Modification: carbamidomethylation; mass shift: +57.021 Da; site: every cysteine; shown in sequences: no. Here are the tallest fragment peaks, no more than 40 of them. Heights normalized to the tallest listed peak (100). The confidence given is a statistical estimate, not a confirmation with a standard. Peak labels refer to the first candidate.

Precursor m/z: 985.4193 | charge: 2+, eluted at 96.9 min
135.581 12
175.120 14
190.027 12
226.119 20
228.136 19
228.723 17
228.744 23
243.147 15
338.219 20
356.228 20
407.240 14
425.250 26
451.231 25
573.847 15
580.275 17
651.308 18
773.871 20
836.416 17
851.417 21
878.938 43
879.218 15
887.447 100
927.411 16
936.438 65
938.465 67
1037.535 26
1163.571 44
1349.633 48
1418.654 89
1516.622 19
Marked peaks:
175.120  y1
228.136  b2
243.147  internal NK
338.219  b3-H2O
356.228  b3
425.250  b4-H3PO4
451.231  y3
580.275  y4
651.308  y5
851.417  y7
936.438  p-H3PO4^2
938.465  y8
1037.535  y9
1163.571  y11-H3PO4
1349.633  y13-H3PO4
1516.622  y14-H3PO4
Peptide: LNKS[Phospho]GEGS[Phospho]VSSLAEFER
Match probability: 0.99
Close rivals: none
Modified residues: phosphorylation on S4 and phosphorylation on S8 | Chemical formula: C76H126N22O35P2 | Error: +0.5 ppm | Explained intensity: 53% | Bonds covered: 9 of 16 | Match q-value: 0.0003 | Source protein: AO13 ankyrin (unc-44, Q17343) | Position in protein: 6710-6726 | Taxon: Caenorhabditis elegans | Observed mass: 1968.824 Da | Residues whose order the peaks leave open: L1-N2, S4-S8, S11-L12, F15-E16

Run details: The sample under study is from Caenorhabditis elegans. Young adult worms sonicated in PTS buffer; biotinylated proteins enriched on streptavidin agarose; reduced, alkylated, trypsin digested, detergent removed, C18 desalted. The sample: material: whole animals, neuronal proteins labelled by TurboID; genotype: pan-neuronal pkc-1(A160E) gain of function; pan-neuronal TurboID; time: young adult; extract: streptavidin-enriched proteins, phosphopeptides. Peptides were generated by digestion with trypsin. MS instrument: Q Exactive HF | fragmentation: HCD.